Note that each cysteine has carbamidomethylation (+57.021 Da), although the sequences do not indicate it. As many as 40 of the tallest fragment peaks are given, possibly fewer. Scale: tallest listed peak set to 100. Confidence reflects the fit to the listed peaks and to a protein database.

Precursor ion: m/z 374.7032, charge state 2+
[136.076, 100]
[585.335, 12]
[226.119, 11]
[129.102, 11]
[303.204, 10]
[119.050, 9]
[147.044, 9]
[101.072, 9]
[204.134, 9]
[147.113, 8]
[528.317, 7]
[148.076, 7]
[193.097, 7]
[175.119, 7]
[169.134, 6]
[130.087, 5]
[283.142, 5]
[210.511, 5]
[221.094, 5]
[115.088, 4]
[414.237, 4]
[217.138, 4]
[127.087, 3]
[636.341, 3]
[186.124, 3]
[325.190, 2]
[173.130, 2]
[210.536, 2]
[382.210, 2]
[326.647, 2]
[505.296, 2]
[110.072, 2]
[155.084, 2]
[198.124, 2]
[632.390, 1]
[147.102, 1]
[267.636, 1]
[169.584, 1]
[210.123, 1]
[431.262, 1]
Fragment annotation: 136.076 [Y immonium], 585.335 [y6], 226.119 [internal PQ], 129.102 [y1-H2O], 303.204 [y3], 101.072 [Q immonium], 204.134 [y2], 147.113 [y1], 528.317 [y5], 193.097 [a2], 130.087 [y1-NH3], 283.142 [internal GPQ], 221.094 [b2], 414.237 [y4-NH3], 127.087 [internal GP-CO], 186.124 [y2-H2O], 325.190 [internal PQV], 382.210 [internal GPQV], 155.084 [internal GP], 198.124 [internal PQ-CO], 431.262 [y4]
Candidate peptides:
#1 YGPQVGK: confident
PTMs: none; Monoisotopic mass: 747.3915 Da; Error: +0.4 ppm; Bonds covered: 6 of 6; Protein's organism: Cupriavidus necator

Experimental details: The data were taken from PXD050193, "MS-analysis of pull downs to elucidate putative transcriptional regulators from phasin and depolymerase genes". The sample is from Cupriavidus necator H16. The sample: strain: Re2058/pCB113 (derived from H16); material: promoter pull-down eluate from crude protein extract; medium: mineral salts medium with canola oil and urea; treatment: promoter DNA pull-down. The digest was prepared with trypsin. Measurements were performed with Q Exactive HF as the instrument. Fragments with a clear isotope pattern were recalculated as singly charged ions.